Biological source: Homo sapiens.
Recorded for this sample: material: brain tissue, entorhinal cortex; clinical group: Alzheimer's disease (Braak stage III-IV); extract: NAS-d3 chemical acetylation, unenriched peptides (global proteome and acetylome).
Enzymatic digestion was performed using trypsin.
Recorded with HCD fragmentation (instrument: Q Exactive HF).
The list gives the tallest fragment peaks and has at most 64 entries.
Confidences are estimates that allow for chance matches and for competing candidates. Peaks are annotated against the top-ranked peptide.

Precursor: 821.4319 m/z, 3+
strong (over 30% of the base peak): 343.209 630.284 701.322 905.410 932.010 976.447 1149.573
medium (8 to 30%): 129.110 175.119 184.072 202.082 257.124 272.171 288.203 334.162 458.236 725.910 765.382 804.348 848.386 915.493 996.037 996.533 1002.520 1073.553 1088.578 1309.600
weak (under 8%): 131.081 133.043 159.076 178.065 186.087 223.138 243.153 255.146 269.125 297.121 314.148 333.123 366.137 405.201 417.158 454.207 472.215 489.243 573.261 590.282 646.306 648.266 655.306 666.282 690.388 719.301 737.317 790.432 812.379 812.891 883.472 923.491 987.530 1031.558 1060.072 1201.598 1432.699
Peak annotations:
ion	m/z
y1 +R	175.119
y13++	690.388
y14++ +A	725.910
y17++ +SVE	883.472
y18++ +P	932.010
y19++ +Q	996.037
y20++ +A	1031.558
y21++ +G	1060.072
y22++ +G	1088.578
b2 +SA	159.076
b6	472.215
y18-NH3++	923.491
y19-NH3++	987.530
b3-H2O	269.125
b6-H2O	454.207
a2	131.081
internal-GGA	186.087
internal-AQG	257.124
internal-AQGG	314.148
y19++ isotope	996.533
Match: SAQGGAQPSVEAPAAPRPTATQLTR [90%]
Modifications: none
Formula: C103H172N34O36
Monoisotopic mass: 2461.2673 Da
Share of listed intensity explained: 28%
Cleavages seen: 10 of 24
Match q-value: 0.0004
Source protein: Mitochondrial glutamate carrier 1 (SLC25A22, Q9H936)
Residues: 151-175
Protein's organism: Homo sapiens
Observed mass: 2461.274 Da
Residues whose order the peaks leave open: S1-A2, S9-E11, P13-T24